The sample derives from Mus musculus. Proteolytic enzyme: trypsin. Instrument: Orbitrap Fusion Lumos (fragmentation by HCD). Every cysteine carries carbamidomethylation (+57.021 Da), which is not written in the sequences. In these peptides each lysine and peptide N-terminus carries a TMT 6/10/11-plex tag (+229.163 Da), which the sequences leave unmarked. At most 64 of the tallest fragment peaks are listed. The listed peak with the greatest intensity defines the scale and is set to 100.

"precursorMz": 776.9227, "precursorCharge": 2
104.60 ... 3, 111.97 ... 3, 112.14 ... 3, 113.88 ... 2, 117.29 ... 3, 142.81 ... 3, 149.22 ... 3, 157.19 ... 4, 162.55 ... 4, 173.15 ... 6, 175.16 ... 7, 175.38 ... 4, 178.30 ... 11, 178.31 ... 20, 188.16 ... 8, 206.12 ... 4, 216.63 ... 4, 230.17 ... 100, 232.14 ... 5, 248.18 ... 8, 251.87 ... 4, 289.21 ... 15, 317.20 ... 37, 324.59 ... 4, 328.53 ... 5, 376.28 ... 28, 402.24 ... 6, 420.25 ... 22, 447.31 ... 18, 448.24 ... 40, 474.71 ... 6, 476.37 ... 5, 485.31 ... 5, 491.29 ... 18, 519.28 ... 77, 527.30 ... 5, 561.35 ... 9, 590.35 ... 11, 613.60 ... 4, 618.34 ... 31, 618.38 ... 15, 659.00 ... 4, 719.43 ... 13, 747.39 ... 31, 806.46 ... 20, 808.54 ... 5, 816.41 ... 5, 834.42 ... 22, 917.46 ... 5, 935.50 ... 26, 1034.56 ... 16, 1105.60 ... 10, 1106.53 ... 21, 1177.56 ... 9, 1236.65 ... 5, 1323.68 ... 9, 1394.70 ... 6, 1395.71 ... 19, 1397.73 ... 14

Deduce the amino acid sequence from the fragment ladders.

The precursor appears at m/z 776.9227 with charge 2+; its neutral mass is 1551.831 Da.

y ions in order from the C-terminus, measured from water plus a proton (19.018):
y1 376.28: +357.26 = K(+229.16)
y2 447.31: +71.03 = A
y3 561.35: +114.04 = N
y4 618.38: +57.03 = G
y5 719.43: +101.05 = T
y6 806.46: +87.03 = S
y7 935.50: +129.04 = E
y8 1034.56: +99.06 = V
y9 1105.60: +71.04 = A
y10 1236.65: +131.05 = M
Taking the last y ion from MH+ leaves 316.19 = S with the terminal +229.16

b series (read from the N-terminus; start 1.007, a proton):
b1 317.20: +316.19 = S with the terminal +229.16
b2 448.24: +131.04 = M
b3 519.28: +71.04 = A
b4 618.34: +99.06 = V
b5 747.39: +129.05 = E
b6 834.42: +87.03 = S
b? 1106.53: +272.11 = an unread stretch
b? 1177.56: +71.03 = A
Spacing between the final b ion and MH+ minus water: 357.27 = K(+229.16)

Matched peptide: SMAVESTGNAK. Calculated mass: 1551.833 Da.

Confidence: confident, 99%
Ion assignments: 230.17 cleaved tag, 289.21 a1, 317.20 b1, 376.28 y1, 420.25 a2, 447.31 y2, 448.24 b2, 491.29 a3, 519.28 b3, 561.35 y3, 590.35 a4, 618.34 b4, 618.38 y4, 719.43 y5, 747.39 b5, 806.46 y6, 816.41 b6-18, 834.42 b6, 917.46 b7-18, 935.50 y7, 1034.56 y8, 1105.60 y9, 1106.53 b9, 1177.56 b10, 1236.65 y10